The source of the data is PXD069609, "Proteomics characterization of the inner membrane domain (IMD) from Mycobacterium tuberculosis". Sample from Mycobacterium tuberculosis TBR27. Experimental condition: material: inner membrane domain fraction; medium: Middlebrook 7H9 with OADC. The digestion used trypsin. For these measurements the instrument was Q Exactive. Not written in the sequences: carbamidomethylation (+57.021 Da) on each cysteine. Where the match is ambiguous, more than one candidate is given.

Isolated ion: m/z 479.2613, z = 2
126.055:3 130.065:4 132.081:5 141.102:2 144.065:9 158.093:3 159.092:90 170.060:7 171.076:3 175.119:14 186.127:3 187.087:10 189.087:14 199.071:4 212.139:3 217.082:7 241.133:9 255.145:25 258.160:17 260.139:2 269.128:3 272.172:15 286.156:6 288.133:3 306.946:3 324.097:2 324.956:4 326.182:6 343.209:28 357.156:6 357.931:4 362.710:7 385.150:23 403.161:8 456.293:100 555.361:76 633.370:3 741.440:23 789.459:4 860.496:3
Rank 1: DTWVLAPR (prob. 99%)
Theoretical neutral mass: 956.5080 Da | Intensity explained: 84% | Species: Mycobacterium tuberculosis
Marked peaks:
mz,ion
175.119,y1
272.172,y2
343.209,y3
456.293,y4
555.361,y5
741.440,y6
217.082,b2
403.161,b3
158.093,y1-17
255.145,y2-17
326.182,y3-17
362.710,y6-17(2+)
199.071,b2-18
385.150,b3-18
189.087,a2
258.160,int WV-28
260.139,int TW-28
286.156,int WV
288.133,int TW
159.092,immonium W